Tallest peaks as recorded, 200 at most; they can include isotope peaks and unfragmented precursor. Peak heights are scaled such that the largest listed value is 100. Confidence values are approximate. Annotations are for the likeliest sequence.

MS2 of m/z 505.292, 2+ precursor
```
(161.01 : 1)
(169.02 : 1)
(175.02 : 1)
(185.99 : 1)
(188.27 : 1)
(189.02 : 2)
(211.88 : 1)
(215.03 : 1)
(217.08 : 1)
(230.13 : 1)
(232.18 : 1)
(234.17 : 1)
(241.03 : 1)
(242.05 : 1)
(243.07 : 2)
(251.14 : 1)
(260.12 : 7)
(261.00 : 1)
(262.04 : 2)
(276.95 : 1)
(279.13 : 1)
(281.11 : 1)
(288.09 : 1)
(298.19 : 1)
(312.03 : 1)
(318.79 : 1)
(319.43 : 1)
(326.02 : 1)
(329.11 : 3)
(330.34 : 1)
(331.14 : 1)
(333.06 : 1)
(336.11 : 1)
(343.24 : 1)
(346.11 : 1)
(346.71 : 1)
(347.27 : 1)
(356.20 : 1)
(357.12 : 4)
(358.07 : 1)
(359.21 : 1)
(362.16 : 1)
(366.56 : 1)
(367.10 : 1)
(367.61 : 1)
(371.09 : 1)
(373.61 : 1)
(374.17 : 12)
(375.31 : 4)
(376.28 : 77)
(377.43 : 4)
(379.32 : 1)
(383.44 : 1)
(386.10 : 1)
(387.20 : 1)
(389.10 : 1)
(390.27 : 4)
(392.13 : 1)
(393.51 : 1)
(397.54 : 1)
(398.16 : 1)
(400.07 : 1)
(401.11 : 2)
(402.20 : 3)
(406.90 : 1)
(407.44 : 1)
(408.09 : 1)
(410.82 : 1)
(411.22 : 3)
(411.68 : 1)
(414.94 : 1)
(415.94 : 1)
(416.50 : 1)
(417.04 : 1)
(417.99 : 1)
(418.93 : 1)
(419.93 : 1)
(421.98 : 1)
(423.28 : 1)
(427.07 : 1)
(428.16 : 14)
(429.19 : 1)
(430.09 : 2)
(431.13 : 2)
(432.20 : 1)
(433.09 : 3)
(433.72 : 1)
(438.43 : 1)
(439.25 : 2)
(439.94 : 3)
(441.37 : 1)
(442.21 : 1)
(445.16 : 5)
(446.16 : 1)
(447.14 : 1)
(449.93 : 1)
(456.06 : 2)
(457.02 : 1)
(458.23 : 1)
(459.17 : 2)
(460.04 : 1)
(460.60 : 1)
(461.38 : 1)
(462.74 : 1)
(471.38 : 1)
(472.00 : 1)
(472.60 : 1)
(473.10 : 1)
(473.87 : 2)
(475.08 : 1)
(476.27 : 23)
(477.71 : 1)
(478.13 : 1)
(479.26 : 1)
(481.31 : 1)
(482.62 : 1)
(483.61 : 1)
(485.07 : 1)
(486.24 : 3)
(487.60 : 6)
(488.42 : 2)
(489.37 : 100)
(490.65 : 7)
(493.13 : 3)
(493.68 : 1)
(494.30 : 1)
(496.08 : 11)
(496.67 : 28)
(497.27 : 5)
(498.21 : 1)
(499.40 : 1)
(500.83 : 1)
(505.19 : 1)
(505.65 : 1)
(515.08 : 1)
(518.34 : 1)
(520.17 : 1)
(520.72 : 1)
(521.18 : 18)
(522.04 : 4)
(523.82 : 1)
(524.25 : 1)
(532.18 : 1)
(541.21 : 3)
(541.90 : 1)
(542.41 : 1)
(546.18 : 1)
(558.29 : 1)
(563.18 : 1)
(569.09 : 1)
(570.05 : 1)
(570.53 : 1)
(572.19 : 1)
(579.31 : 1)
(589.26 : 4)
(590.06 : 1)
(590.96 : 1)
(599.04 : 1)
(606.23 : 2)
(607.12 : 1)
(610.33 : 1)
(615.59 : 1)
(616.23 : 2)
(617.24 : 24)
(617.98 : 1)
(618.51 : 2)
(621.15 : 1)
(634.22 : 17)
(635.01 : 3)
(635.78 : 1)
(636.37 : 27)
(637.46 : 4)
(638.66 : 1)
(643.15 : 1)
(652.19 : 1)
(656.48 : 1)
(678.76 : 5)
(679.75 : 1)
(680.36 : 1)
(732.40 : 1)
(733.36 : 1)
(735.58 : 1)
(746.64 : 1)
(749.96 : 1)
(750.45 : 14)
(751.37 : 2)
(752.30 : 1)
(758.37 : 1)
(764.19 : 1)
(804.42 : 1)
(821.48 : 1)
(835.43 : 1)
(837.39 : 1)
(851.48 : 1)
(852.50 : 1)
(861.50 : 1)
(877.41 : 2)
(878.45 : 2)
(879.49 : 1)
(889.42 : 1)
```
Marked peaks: 376.28 y1, 489.37 y2, 636.37 y3, 750.45 y4, 411.22 y5^2, 878.45 y6, 439.94 y6^2, 189.02 b2, 260.12 b3, 374.17 b4, 521.18 b5, 634.22 b6, 618.51 y3-H2O, 357.12 b4-NH3, 617.24 b6-NH3, 496.08 prec-H2O^2, 358.07 b4-NH3 M+1, 375.31 b4 M+1, 377.43 y1 M+1, 522.04 b5 M+1, 637.46 y3 M+1, 751.37 y4 M+1, 879.49 y6 M+1
Rank 1: MGANFLK[+229.1629], 0.99
Calculated monoisotopic mass: 1008.5629 Da
Matched intensity: 62%
Cleavages seen: 6 of 6
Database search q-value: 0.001
Protein: Elongation factor G (fusA, P0A6N0)
Protein's organism: Escherichia coli
Neutral mass: 1008.569 Da

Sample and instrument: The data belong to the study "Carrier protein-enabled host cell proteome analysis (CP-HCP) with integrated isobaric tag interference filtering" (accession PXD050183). This sample is of Escherichia coli origin. Protease used: trypsin. Instrument: Orbitrap Fusion; fragmentation: CID. Fragment masses are of low resolution, good to about 0.5 m/z.